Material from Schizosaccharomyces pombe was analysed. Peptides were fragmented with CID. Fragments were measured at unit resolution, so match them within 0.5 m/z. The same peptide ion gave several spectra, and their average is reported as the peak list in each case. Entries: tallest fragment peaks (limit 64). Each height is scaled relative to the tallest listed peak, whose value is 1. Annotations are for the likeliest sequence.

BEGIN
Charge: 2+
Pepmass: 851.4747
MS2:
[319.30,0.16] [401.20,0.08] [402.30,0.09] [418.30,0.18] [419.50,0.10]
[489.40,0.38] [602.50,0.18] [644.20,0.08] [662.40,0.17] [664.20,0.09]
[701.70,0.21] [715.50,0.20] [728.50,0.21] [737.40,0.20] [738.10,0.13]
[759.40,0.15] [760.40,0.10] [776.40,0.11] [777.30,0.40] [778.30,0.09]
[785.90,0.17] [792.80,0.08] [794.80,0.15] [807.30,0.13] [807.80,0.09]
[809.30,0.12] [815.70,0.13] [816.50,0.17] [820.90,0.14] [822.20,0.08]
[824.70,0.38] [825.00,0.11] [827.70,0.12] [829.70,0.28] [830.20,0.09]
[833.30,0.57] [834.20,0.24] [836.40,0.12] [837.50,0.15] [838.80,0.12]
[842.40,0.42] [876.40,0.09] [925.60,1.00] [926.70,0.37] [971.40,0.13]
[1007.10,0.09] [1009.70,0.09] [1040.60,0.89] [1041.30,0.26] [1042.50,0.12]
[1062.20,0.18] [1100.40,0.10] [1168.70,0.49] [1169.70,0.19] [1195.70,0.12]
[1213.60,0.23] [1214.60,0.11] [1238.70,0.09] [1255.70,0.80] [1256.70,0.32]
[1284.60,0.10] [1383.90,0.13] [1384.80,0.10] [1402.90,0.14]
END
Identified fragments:
- 319.30: y3 +TAK
- 418.30: y4 +V
- 489.40: y5 +A
- 602.50: y6 +L
- 715.50: y7 +L
- 925.60: y9 +PI
- 1040.60: y10 +D
- 1168.70: y11 +Q
- 1255.70: y12 +S
- 1402.90: y13 +F
- 737.40: y14++ +A
- 662.40: b6
- 777.30: b7 +D
- 1213.60: b11
- 1284.60: b12 +A
- 1383.90: b13 +V
- 401.20: y4-NH3
- 1238.70: y12-NH3
- 759.40: b7-H2O
- 1195.70: b11-H2O
- 842.40: precursor-H2O++
- 778.30: b7 isotope
- 926.70: y9 isotope
- 1169.70: y11 isotope
- 1214.60: b11 isotope
- 1256.70: y12 isotope
Candidate peptides:
#1 IDAFSQDPILLAVTAK (0.99)
Formula: C78H128N18O24; Cleavages seen: 11 of 15; Organism: Schizosaccharomyces pombe; Residues the ladder does not order: I1-D2, P8-I9, T14-K16